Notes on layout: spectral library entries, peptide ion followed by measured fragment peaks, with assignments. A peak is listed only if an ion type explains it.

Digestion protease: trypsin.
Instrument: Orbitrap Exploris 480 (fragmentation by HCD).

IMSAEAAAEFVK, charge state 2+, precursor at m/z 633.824
120.080 17 imm(F)
129.101 23 y1-H2O
130.086 7 y1-NH3
131.080 8 SA-CO internal
147.112 17 y1
159.076 10 SA internal
173.091 3 AE-CO internal
191.084 3 MS-CO internal
201.086 8 AE internal
217.135 100 a2
219.078 5 MS internal
245.130 22 b2
246.180 7 y2
272.121 7 AEA internal
288.117 8 SAE internal
314.152 6 b3-H2O
332.160 7 b3
343.158 6 AEAA internal
359.154 6 SAEA internal
385.186 3 b4-H2O
393.247 15 y3
522.289 10 y4
593.327 12 y5
664.363 14 y6
735.398 22 y7
846.429 4 y8-H2O
864.439 16 y8
935.476 14 y9
1004.503 4 y10-H2O
1022.508 59 y10
1153.549 13 y11
P(correct): 99%

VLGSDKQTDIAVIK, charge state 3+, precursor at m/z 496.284
129.102 100 y1-H2O
130.086 32 y1-NH3
147.112 64 y1
185.164 79 a2
213.159 20 b2
260.196 30 y2
430.299 8 y4
490.284 8 precursor-H2O^3+
543.385 8 y5
628.847 7 y12-H2O^2+
637.850 21 y12^2+
759.458 15 y7
887.518 11 y8
P(correct): 90%

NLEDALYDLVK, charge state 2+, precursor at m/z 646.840
129.101 17 y1-H2O
130.085 19 y1-NH3
136.074 23 imm(Y)
147.112 18 y1
157.132 6 AL-CO internal
185.127 6 AL internal
200.138 100 a2
201.121 11 DL-CO internal
211.106 7 b2-NH3
215.138 18 LE-CO internal
228.132 27 b2
229.116 5 DL internal
243.133 6 LE internal
246.180 8 y2
300.153 7 DAL internal
316.111 5 EDA internal
359.264 9 y3
392.177 14 LYD internal
474.288 9 y4
637.350 15 y5
750.433 8 y6
821.481 9 y7
936.499 21 y8
1047.523 7 y9-H2O
1065.535 25 y9
P(correct): 99%

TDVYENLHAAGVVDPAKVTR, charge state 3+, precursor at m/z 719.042
110.070 15 imm(H)
136.075 100 imm(Y)
175.118 30 y1
189.086 11 a2
217.080 33 b2
316.148 12 b3
336.211 19 y6^2+
660.868 8 y13^2+
671.415 44 y6
786.446 9 y7
885.514 8 y8
1112.639 14 y11
1183.669 13 y12
P(correct): 99%